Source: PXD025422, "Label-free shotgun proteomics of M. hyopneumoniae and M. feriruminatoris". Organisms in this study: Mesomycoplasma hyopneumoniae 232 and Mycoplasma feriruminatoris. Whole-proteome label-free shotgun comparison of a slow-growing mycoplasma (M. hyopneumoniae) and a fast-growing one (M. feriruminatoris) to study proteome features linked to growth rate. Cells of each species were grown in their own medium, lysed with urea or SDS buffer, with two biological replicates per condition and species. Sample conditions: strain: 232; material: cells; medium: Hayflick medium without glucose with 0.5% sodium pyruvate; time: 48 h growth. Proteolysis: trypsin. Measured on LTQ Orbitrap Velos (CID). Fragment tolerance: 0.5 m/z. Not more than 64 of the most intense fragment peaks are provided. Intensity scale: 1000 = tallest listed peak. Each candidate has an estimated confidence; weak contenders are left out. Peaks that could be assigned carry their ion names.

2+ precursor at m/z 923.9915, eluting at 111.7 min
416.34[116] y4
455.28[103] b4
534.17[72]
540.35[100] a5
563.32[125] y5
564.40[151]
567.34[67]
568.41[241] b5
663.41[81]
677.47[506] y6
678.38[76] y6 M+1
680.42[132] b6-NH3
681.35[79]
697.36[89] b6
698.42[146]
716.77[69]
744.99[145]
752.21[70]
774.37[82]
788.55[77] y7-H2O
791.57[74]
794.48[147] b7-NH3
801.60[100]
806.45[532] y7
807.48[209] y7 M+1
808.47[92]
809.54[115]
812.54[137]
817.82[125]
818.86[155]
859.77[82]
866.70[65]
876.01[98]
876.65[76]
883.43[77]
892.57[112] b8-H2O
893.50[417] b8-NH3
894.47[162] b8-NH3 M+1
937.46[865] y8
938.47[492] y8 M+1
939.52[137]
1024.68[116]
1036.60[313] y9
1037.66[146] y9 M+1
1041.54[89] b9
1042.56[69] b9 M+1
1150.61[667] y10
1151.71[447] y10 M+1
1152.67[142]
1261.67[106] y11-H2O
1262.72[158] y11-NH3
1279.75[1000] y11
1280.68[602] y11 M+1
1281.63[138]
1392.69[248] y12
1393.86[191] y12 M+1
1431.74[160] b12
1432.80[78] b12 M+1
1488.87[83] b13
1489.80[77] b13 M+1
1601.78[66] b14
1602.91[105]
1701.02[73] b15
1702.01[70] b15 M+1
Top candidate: LVNQIENVMENFGLVK 99%
Chemical formula: C82H135N21O25S; Monoisotopic mass: 1845.9659 Da; Matched intensity: 77%; Backbone bonds with an ion: 12 of 15; Species: Mesomycoplasma hyopneumoniae; Observed mass: 1845.968 Da; Cleavage: one end was not made by the enzyme